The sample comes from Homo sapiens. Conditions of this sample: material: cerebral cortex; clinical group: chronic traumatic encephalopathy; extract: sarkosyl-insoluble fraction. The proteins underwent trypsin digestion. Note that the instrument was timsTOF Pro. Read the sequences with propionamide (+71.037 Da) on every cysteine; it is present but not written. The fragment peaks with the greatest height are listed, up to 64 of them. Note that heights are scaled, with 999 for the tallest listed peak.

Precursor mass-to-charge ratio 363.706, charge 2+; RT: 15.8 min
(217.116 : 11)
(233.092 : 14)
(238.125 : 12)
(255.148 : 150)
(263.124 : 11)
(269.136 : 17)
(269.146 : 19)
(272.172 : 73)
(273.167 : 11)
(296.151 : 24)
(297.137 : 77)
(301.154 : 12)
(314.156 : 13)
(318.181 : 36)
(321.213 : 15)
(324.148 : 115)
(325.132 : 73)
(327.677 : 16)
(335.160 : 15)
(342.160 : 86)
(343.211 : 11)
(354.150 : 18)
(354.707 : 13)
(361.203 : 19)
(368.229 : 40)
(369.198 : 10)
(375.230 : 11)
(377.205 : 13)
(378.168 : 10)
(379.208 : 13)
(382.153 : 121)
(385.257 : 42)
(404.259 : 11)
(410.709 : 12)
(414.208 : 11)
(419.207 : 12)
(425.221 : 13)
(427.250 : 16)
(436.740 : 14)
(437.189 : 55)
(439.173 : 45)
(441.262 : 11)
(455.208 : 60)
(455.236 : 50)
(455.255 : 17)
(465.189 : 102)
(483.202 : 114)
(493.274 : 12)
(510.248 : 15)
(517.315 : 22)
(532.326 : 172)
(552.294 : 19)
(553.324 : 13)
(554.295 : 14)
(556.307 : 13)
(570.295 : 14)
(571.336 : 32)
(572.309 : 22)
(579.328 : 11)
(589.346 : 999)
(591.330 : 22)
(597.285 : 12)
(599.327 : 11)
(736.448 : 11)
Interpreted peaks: y2-NH3 (255.148), y2 (272.172), a3 (273.167), b5 (455.236), b6 (552.294)
Matches:
  SGRPGPR 0.70
Neutral mass: 725.397 Da